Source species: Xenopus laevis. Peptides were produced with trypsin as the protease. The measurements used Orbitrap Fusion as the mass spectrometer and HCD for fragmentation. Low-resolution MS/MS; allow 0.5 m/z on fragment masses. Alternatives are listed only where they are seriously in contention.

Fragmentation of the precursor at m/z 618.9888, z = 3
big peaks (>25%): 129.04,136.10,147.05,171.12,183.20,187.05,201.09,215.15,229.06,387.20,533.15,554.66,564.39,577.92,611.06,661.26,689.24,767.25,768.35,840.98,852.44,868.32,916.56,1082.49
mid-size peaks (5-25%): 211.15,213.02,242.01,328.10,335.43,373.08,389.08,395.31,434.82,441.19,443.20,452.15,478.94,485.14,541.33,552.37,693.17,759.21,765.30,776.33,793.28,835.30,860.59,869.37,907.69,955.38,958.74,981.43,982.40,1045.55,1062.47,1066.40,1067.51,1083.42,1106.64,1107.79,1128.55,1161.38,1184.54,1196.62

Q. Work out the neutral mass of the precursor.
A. Computed: 1853.945 Da. Method: (m/z − 1.00728) × 3.

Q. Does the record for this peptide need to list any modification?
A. Modifications to report: none.

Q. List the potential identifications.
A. GVIDGSMLTITPHPNFR - 98%

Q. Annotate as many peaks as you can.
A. 129.04 [a2], 242.01 [a3], 387.20 [b8(2+)], 434.82 [y7(2+)], 533.15 [y4], 767.25 [y6], 768.35 [y6 iso1], 793.28 [y14(2+)], 840.98 [b16(2+) or y15-18(2+)], 868.32 [y7], 869.37 [y7 iso1], 981.43 [y8], 982.40 [y8 iso1], 1082.49 [y9], 1083.42 [y9 iso1]

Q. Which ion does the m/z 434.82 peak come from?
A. m/z 434.82 = y7(2+); the last 7 residues (TPHPNFR), charge 2+.

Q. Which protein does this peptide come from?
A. Midasin (XELAEV_18027277mg, A0A974HJW6), residues 2320 to 2336.

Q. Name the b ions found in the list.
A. b8.

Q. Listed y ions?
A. y4, y6, y7, y8, y9 and y14.